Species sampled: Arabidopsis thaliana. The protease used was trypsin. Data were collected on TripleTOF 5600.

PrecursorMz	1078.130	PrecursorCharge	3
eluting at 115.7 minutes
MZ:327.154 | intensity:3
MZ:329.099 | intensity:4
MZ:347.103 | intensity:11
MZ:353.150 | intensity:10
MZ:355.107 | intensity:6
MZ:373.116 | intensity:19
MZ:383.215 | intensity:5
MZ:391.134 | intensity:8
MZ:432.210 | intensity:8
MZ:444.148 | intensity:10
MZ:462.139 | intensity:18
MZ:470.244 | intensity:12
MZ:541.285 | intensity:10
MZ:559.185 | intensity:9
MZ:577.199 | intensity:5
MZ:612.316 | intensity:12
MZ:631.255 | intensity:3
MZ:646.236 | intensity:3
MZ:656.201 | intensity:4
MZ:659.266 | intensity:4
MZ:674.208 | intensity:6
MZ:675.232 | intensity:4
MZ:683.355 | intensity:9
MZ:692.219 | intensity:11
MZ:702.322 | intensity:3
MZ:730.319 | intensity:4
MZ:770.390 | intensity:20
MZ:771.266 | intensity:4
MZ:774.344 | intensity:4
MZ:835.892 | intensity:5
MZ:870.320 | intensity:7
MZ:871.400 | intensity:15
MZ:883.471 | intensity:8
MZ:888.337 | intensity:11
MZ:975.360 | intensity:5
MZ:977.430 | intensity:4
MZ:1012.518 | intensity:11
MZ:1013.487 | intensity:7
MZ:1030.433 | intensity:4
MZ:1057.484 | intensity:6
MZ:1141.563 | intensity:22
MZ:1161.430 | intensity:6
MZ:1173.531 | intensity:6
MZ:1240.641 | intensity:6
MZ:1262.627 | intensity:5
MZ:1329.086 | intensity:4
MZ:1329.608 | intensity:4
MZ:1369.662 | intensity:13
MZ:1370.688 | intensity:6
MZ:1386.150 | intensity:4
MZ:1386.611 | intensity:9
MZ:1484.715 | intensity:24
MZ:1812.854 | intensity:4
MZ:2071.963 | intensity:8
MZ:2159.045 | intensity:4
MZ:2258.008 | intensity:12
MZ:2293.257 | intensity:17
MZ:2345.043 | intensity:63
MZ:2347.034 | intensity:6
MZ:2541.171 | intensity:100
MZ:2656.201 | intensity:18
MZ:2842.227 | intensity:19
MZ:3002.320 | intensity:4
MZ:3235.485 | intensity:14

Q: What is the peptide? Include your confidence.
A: ETC(cam)ADDPVSGEC(cam)VAAWDEVEELSAAASHAR (99%)

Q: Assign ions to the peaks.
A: int. C(cam)AD (347.103), b3-H2O (373.116), y3 (383.215), b3 (391.134), b4-H2O (444.148), y4 (470.244), y5 (541.285), b5-H2O (559.185), b5 (577.199), y6 (612.316), b6-H2O (674.208), y7 (683.355), b6 (692.219), y8 (770.390), b7-H2O (771.266), y15++ (835.892), b8-H2O (870.320), y16++ (871.400), y9 (883.471), b8 (888.337), b9 (975.360), y10 (1012.518), y11 (1141.563), b11 (1161.430), y12 (1240.641), y13 (1369.662), y14 (1484.715), y17 (1812.854), y19 (2071.963), y21 (2258.008), y22 (2345.043), y24 (2541.171), y25 (2656.201), y27 (2842.227), y28 (3002.320)